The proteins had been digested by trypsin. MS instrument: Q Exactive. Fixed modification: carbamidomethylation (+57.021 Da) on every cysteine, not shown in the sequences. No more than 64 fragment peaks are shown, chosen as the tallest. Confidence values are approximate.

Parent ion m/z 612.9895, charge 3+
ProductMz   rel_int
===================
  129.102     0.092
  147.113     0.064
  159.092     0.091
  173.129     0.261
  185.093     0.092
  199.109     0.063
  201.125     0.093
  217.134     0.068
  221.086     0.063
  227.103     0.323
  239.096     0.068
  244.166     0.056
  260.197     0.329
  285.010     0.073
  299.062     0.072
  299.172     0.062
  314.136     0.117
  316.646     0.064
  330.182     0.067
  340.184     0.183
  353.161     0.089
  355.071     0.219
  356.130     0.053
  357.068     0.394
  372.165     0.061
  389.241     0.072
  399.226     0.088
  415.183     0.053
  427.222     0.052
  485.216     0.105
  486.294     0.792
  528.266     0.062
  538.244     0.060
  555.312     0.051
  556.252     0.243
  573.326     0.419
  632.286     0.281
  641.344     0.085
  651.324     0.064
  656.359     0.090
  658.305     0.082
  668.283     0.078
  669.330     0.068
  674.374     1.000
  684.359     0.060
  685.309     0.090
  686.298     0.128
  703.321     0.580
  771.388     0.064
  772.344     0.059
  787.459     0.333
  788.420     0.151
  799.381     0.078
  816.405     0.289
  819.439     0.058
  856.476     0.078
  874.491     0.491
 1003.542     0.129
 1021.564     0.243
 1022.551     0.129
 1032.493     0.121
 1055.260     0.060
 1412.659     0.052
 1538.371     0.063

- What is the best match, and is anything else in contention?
  FPSWNALFSLTSPELK
Reliability: very high, 99%

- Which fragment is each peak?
  147.113 y1
260.197 y2
389.241 y3
486.294 y4
573.326 y5
674.374 y6
787.459 y7
874.491 y8
1021.564 y9
632.286 b5
703.321 b6
816.405 b7
129.102 y1-H2O
555.312 y5-H2O
656.359 y6-H2O
856.476 y8-H2O
1003.542 y9-H2O
685.309 b6-H2O
686.298 b6-NH3
799.381 b7-NH3
1032.493 b9-H2O
217.134 a2
173.129 int. SL-CO
185.093 int. PS
199.109 int. PE-CO
201.125 int. SL
227.103 int. PE
299.172 int. NAL
314.136 int. SPE
372.165 int. WNA
399.226 int. LTSP
415.183 int. TSPE
427.222 int. SPEL
485.216 int. PSWN
556.252 int. PSWNA
159.092 imm W

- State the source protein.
  Small ribosomal subunit protein mS41 (MDCFG202_LOCUS342131, A0A9N8RH84, Gibberella zeae), residues 108 to 123 (shared; other genes: 1).

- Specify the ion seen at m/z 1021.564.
  The ion y9 accounts for m/z 1021.564: the last 9 residues (FSLTSPELK), charge 1+.